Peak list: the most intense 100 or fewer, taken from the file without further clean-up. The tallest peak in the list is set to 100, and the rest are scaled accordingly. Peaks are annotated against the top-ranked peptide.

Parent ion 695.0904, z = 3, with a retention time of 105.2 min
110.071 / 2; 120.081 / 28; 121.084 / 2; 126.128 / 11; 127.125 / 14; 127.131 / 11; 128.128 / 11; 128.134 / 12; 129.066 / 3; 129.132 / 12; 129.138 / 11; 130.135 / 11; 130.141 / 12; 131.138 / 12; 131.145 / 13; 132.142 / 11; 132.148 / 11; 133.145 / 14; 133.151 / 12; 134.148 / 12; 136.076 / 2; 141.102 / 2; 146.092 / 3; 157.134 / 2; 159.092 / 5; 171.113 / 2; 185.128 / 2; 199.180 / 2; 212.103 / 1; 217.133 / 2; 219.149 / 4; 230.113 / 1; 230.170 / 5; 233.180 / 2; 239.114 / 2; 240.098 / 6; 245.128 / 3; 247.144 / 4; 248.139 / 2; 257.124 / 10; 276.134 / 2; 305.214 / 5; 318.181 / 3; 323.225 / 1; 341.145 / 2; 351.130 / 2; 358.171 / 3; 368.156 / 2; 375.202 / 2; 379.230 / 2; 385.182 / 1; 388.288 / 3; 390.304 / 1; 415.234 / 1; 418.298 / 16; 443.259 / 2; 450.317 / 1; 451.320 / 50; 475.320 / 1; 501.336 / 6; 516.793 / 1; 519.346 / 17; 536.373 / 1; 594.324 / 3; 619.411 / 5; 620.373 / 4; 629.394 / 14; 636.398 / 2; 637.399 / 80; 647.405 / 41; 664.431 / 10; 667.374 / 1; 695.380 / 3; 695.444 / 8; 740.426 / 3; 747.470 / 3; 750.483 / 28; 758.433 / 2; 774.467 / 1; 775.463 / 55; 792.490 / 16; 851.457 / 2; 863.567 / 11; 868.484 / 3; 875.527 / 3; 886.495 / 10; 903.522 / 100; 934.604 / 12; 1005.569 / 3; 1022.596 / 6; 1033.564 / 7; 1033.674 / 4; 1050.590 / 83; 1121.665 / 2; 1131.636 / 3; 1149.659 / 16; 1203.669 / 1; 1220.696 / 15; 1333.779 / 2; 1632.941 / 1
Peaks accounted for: b5 (903.52); b6 (1050.59); y2 (637.40); b4 (775.46); y1 (451.32); b3 (647.41); imm. F (120.08); y3 (750.48); b2 (519.35); b1 (418.30); b7 (1149.66); b8 (1220.70); b3-H2O (629.39); tag reporter (133.15); tag reporter (127.13); tag reporter (131.15); tag reporter (131.14); tag reporter (130.14); tag reporter (128.13); tag reporter (134.15); tag reporter (133.15); tag reporter (129.13); y5 (934.60); tag reporter (130.14); tag reporter (126.13); tag reporter (127.13); tag reporter (132.14); y4 (863.57); tag reporter (132.15); tag reporter (128.13); tag reporter (129.14); b5-NH3 (886.50); int QQ (257.12); b6-NH3 (1033.56); a6 (1022.60); b2-H2O (501.34); imm. W (159.09); tag ion (305.21); a3 (619.41); y2-NH3 (620.37); int FV (247.14); int FV-CO (219.15); y6 (1033.67); int FVA (318.18); a5 (875.53); a4 (747.47); int TQQ (358.17); int QF (276.13); b9 (1333.78); int QF-CO (248.14); b4-NH3 (758.43); int AL (185.13); int QFV (375.20); int VA (171.11); a7 (1121.67); imm. F+i (121.08); int AL-CO (157.13); int TQ (230.11); int TQ-H2O (212.10); int QQQ (385.18); b11 (1632.94); b8-NH3 (1203.67); a1 (390.30)
Sequence: [TMTpro]-LTQQQFVALLWK[TMTpro], probability 99%
Modifications: a TMTpro tag on the N-terminus and a TMTpro tag on K12
Chemical formula: C87[13C]14H161N19[15N]4O23
Theoretical neutral mass: 2082.2487 Da
Explained intensity: 89%
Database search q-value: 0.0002
From protein: P-type phospholipid transporter (Abca1, A0A8I5ZLK5)
Observed mass: 2082.249 Da
Order taken from the database: none

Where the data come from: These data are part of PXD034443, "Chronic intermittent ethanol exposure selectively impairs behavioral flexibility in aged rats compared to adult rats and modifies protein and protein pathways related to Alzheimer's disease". Sample: Rattus norvegicus. Conditions of this sample: material: hippocampus; time: young adult (8 weeks old at start); tmt mix: ethanol gavage and water gavage rats; fraction: 1. Protein digestion was performed with trypsin. Tandem mass spectra were obtained on Q Exactive HF.